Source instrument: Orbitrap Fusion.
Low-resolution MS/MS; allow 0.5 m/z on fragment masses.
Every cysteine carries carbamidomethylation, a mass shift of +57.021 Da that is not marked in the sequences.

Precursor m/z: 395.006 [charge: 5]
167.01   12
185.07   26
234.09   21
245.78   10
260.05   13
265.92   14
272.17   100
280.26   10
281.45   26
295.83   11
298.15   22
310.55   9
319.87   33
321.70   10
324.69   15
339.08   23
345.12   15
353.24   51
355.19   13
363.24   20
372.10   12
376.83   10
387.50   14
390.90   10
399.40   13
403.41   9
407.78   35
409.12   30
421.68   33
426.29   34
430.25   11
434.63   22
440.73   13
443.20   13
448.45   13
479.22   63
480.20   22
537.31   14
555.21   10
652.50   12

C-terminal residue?
R, arginine.

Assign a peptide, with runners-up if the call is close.
1. R(+10)R(+10)GEEGHDPK(+8)EPEQLR(+10): very high

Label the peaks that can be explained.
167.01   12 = y_1-H2O or b_2++
185.07   26 = y_1
234.09   21 = none
245.78   10 = none
260.05   13 = none
265.92   14 = none
272.17   100 = none
280.26   10 = none
281.45   26 = none
295.83   11 = none
298.15   22 = y_2
310.55   9 = none
319.87   33 = b_8+++
321.70   10 = none
324.69   15 = b_5++
339.08   23 = none
345.12   15 = none
353.24   51 = b_6++
355.19   13 = none
363.24   20 = none
372.10   12 = none
376.83   10 = none
387.50   14 = none
390.90   10 = none
399.40   13 = none
403.41   9 = none
407.78   35 = none
409.12   30 = none
421.68   33 = b_7++
426.29   34 = y_3
430.25   11 = none
434.63   22 = none
440.73   13 = none
443.20   13 = none
448.45   13 = none
479.22   63 = b_8++
480.20   22 = none
537.31   14 = y_4-H2O
555.21   10 = y_4
652.50   12 = y_5

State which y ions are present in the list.
y1, y2, y3, y4 and y5.

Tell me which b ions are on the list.
b5, b6, b7 and b8.

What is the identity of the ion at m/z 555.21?
It is y_4 at m/z 555.21: the last 4 residues (EQLR), charge 1+.

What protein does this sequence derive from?
Heterogeneous nuclear ribonucleoprotein A3 (HNRNPA3, P51991), residues 20 to 35.